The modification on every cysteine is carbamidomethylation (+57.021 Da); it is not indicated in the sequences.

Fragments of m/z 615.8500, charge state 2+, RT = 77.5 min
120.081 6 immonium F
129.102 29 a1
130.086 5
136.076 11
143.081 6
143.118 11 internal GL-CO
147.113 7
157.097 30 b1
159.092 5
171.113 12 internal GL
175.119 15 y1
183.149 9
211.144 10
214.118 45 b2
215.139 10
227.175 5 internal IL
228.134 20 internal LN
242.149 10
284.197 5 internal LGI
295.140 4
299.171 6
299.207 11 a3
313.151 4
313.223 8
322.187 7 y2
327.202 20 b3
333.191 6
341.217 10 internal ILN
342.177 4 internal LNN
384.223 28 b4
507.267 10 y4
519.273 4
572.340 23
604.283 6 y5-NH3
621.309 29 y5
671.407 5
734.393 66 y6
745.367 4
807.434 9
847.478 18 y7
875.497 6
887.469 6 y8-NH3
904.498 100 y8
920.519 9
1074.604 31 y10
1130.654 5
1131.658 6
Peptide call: (carb)-LGLGILNNAFR
Chance of being right: 99%
PTMs: carbamylation on the N-terminus; Formula: C55H91N17O15; Precursor error: -2.1 ppm; Share of listed intensity explained: 75%; Bonds covered: 9 of 10; Organism: Homo sapiens; Stretches of unproven order: N8-A9

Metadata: Organism of origin: Homo sapiens. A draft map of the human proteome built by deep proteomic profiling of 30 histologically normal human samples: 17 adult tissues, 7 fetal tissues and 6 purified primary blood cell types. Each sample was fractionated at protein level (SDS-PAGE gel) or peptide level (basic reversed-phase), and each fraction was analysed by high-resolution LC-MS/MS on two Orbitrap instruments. Sample details: clinical group: histologically normal; time: adult; material: monocytes; extract: basic reversed-phase peptide fractionation; method: basic reversed-phase fractionation, LTQ Orbitrap Elite; fraction: 06. Digest: trypsin. The technique used to fragment the peptides was HCD.